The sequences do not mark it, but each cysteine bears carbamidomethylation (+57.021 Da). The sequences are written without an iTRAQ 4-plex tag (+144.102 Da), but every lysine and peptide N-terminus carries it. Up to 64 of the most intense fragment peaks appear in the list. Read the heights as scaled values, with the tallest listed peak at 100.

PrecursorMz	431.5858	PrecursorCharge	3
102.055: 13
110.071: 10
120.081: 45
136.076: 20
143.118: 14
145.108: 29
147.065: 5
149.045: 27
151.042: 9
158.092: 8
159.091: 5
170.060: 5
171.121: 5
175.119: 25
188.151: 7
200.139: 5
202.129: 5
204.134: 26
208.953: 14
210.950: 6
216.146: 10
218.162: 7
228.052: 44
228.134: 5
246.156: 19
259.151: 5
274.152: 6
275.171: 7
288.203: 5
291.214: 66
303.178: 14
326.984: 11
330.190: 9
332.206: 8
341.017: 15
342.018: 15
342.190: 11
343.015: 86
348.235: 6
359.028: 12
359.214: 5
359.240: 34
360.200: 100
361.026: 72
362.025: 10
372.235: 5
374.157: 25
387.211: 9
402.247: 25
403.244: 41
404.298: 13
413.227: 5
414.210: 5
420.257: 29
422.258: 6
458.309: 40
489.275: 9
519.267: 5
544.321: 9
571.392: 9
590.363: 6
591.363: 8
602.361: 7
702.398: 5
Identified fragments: 120.081 [F immonium]; 145.108 [cleaved tag]; 158.092 [y1-NH3]; 175.119 [y1]; 259.151 [b1]; 332.206 [a2]; 342.190 [b2-H2O]; 360.200 [b2]; 403.244 [a3]; 413.227 [b3-H2O]; 414.210 [b3-NH3]; 489.275 [y4]; 544.321 [b4]; 602.361 [y5]
Call: NTAIFINISR
ID confidence: firm
Formula: C55[13C]3H97N16[15N]O16; Calculated monoisotopic mass: 1291.7370 Da; Error: -1.1 ppm; Share of listed intensity explained: 27%; Backbone bonds with an ion: 6 of 9; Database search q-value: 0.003; From protein: Glyoxylate reductase/hydroxypyruvate reductase (Grhpr, Q91Z53); Position in protein: 236-245; Order not shown by the fragments: A3-I4, N7-S9

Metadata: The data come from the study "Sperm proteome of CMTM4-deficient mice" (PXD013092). Sample from Mus musculus. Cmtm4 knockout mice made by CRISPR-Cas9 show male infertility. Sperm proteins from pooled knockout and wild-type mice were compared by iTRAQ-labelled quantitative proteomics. Sample details: material: sperm; itraq mix: Cmtm4 knockout and wild type. Enzymatic digestion was performed using trypsin. What were the spectra measured on? Q Exactive.